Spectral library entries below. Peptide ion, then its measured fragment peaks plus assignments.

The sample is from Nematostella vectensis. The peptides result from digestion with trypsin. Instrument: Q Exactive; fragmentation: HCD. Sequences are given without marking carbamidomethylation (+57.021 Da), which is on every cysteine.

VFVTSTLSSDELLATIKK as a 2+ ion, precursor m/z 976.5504
134.791 0.04
136.076 0.04
140.047 0.04
147.113 0.07 y1
171.077 0.04
175.119 0.14
201.123 0.05 internal VT
219.149 0.38 a2
244.166 0.04
247.121 0.04
247.144 0.70 b2
253.040 0.05
270.145 0.03
272.122 0.04
275.208 0.11 y2
284.088 0.03
299.138 0.04
301.193 0.04
327.135 0.04
346.212 0.18 b3
348.191 0.06 internal FVT
361.187 0.04
362.191 0.04
388.290 0.04 y3
411.246 0.04
432.224 0.04
441.178 0.04
447.258 0.16 b4
488.291 0.03
489.340 0.12 y4
516.283 0.04 b5-H2O
560.378 0.11 y5
617.329 0.04 b6-H2O
635.335 0.04 b6
673.455 0.05 y6
715.320 0.05
715.430 0.42
746.367 0.06
752.440 0.03
753.427 0.04 y14++
804.450 0.05
853.478 0.16 y16++
880.435 0.04
886.439 0.04
912.467 0.03
915.589 0.05 y8
927.510 0.05
953.987 0.23
954.485 1.00
959.463 0.04
966.985 0.31
967.477 0.60
968.462 0.05
1055.549 0.05
1056.558 0.06
1117.642 0.16 y10
1176.570 0.05
1204.679 0.52 y11
1317.759 0.22 y12
1413.720 0.04
1418.815 0.18 y13
1505.842 0.23 y14
1606.893 0.16 y15
1721.665 0.04
Certainty: firm, 99%

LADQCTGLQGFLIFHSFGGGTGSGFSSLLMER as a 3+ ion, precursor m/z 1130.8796
244.093 0.46 internal DQ
285.135 0.23 internal FH
300.156 0.28 b3
304.160 0.13 y2
315.130 0.16 internal ADQ
317.182 0.38
404.124 0.15 internal DQC
428.215 0.38 b4
430.137 0.11
435.204 0.31 y3
445.241 0.12
543.221 0.21
548.287 0.18 y4
560.249 0.13 a5
588.247 0.18 b5
671.283 0.12 b6-H2O
728.306 0.13 b7-H2O
746.316 0.17 b7
802.422 0.14
835.430 0.28 y7
859.405 0.22 b8
913.927 0.41 y18++
978.957 0.13 y19-NH3++
982.504 0.14 y8
987.458 0.57 b9
1025.491 0.17 b19++
1039.523 0.31 y9
1044.009 0.38 y20++
1044.500 0.53
1100.553 0.29 y21++
1126.556 0.20 y10
1174.083 0.18 y22++
1174.565 0.25
1183.572 0.42 y11
1194.587 0.14
1202.596 0.98 y23++
1204.077 0.26
1257.620 0.16 y24-H2O++
1258.114 0.70 y24-NH3++
1266.629 0.42 y24++
1284.624 0.21 y12
1323.167 0.34 y25++
1324.149 0.31
1341.641 0.26 y13
1342.662 0.29 y26-H2O++
1351.680 1.00 y26++
1353.148 0.27
1393.182 0.16 y27-H2O++
1398.660 0.38 y14
1402.199 0.86 y27++
1428.193 0.14
1455.690 0.81 y15
1473.211 0.14 y28-H2O++
1473.702 0.28 y28-NH3++
1474.686 0.19
1482.213 0.67 y28++
1483.689 0.42
1538.223 0.14
1602.766 0.52 y16
1689.791 0.85 y17
1826.867 0.33 y18
1827.844 0.22
1973.939 0.36 y19
1975.895 0.18
Certainty: firm, 99%

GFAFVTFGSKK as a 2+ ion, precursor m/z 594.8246
84.045 0.08
84.082 0.15 imm(K-NH3)
86.097 0.73
88.040 0.10
97.934 0.08
102.055 0.13
104.053 0.07
110.072 0.21
113.071 0.08
120.081 0.71 imm(F)
129.102 0.40 y1-H2O
130.086 0.14 y1-NH3
136.076 0.23
141.066 0.13
143.118 0.07
147.113 0.23 y1
155.082 0.14
158.092 0.49
169.061 0.08
173.092 0.09
173.129 0.11 internal VT-CO
175.119 0.11
177.102 1.00 a2
186.087 0.44
187.144 0.24
191.118 0.19 internal FA-CO
197.128 0.08
201.124 0.11 internal VT
205.097 0.91 b2
215.138 0.12
219.113 0.24 internal FA
219.149 0.07
231.114 0.07
243.134 0.06
244.093 0.09
251.102 0.10
255.109 0.20
273.118 0.06
276.134 0.76 b3
284.125 0.13
288.204 0.07
315.130 0.07
356.070 0.11
419.260 0.08 y4
423.203 0.07 b4
457.262 0.13 y8++
492.778 0.26 y9++
517.298 0.09
563.284 0.24
566.328 0.18 y5
616.368 0.08
662.350 0.17
667.377 0.60 y6
687.403 0.09
763.412 0.07
766.445 0.47 y7
775.433 0.12
802.435 0.16
888.515 0.07
913.513 0.34 y8
915.510 0.14
973.457 0.07
984.549 0.36 y9
1002.548 0.18
Certainty: firm, 99%

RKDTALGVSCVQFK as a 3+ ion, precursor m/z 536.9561
120.081 0.59 imm(F)
126.055 0.14
127.087 0.15
129.102 1.00 y1-H2O
130.065 0.13
130.087 0.16 y1-NH3
136.076 0.54
147.113 0.24 y1
155.082 0.27
159.092 0.33
171.077 0.24
175.119 0.43
185.165 0.16
189.087 0.26
197.128 0.20
201.123 0.25
215.139 0.42
217.081 0.18
219.080 0.14
233.128 0.37
240.134 0.15
243.133 0.19
244.090 0.16
244.128 0.14
246.156 0.25
250.118 0.14
251.150 0.14
261.124 0.32
322.187 0.17
329.206 0.45
341.160 0.20
368.637 0.34
374.208 0.11
382.635 0.26
383.634 0.18
407.252 0.28
422.242 0.13 y3
436.240 0.12
472.232 0.16
472.289 0.33
473.286 0.17
543.327 0.29
556.292 0.13
572.317 0.14 b5
599.286 0.17
615.300 0.12
616.304 0.26
617.299 0.13
642.396 0.13
671.316 0.12
681.336 0.13 y5
698.357 0.25
716.346 0.21
729.427 0.37
742.422 0.26 b7
753.401 0.25
758.339 0.15
768.371 0.53 y6
796.381 0.32
811.440 0.24
818.401 0.16
840.404 0.15
852.470 0.17
924.458 0.30 y8
Certainty: firm, 99%

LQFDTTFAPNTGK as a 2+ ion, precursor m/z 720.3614
110.071 0.15
115.050 0.03
120.081 0.11 imm(F)
129.102 0.10 y1-H2O
130.086 0.02 y1-NH3
131.118 0.67
131.128 0.02
136.076 0.05
147.113 0.05 y1
175.120 0.08
185.092 0.03
197.128 0.02
204.134 0.07 y2
208.096 0.11
212.102 0.06 internal PN
214.155 0.08 a2
225.123 0.32 b2-NH3
231.113 0.03
242.150 0.95 b2
248.139 0.03
263.103 0.06 internal FD
287.170 0.03 y3-H2O
299.134 0.03
305.182 0.14 y3
313.151 0.10 internal PNT
332.160 0.02
364.151 0.02 internal FDT
370.174 0.02 internal PNTG
389.218 0.07 b3
391.161 0.03 internal QFD
419.224 0.02 y4
429.176 0.02
447.189 0.05
457.184 0.03
481.247 0.02
485.181 0.06
498.266 0.11 y5-H2O
499.252 0.12 y5-NH3
516.278 1.00 y5
536.243 0.02
549.351 0.08
558.218 0.05
587.314 0.38 y6
597.302 0.02
628.320 0.14
643.274 0.02
654.812 0.10 y12-H2O++
655.321 0.04
663.836 0.05
697.358 0.04
711.842 0.02 parent-NH3++
734.381 0.21 y7
768.452 0.14
769.452 0.18
835.427 0.13 y8
844.414 0.06
936.472 0.16 y9
954.518 0.07
955.535 0.09
1051.510 0.18 y10
1158.567 0.02
1180.557 0.05 y11-H2O
1198.572 0.46 y11
1255.641 0.04
Certainty: firm, 99%

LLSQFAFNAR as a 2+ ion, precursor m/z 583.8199
84.045 0.08 imm(Q-NH3)
84.081 0.14
86.097 1.00 imm(L/I)
101.071 0.06 imm(Q)
102.055 0.03
104.053 0.11
105.066 0.07
110.072 0.19
120.081 0.25 imm(F)
129.102 0.26
130.086 0.06
131.081 0.07
136.076 0.15
143.118 0.03
147.113 0.09
159.076 0.10
171.113 0.06
173.129 0.09 internal LS-CO
175.119 0.13 y1
178.053 0.03
181.062 0.02
186.123 0.04
187.108 0.06
199.071 0.03
199.180 0.54 a2
201.124 0.06 internal LS
210.026 0.06
215.139 0.03
216.098 0.16 internal SQ
219.149 0.05
227.175 0.20 b2
229.117 0.03
233.165 0.03
234.145 0.03
235.108 0.04
239.116 0.02
243.134 0.03
246.157 0.03 y2
247.143 0.02
251.150 0.04
267.108 0.04
314.208 0.04 b3
355.160 0.09
360.200 0.03 y3
381.212 0.02
418.215 0.03
434.292 0.04
456.294 0.04
497.249 0.03
507.269 0.08 y4
566.297 0.07
578.305 0.21 y5
655.345 0.02
685.337 0.02
707.383 0.03
725.373 0.27 y6
836.398 0.03 y7-NH3
853.429 0.08 y7
855.542 0.03
867.575 0.05
915.475 0.04
920.494 0.04
940.463 0.36 y8
1053.537 0.04
Certainty: firm, 99%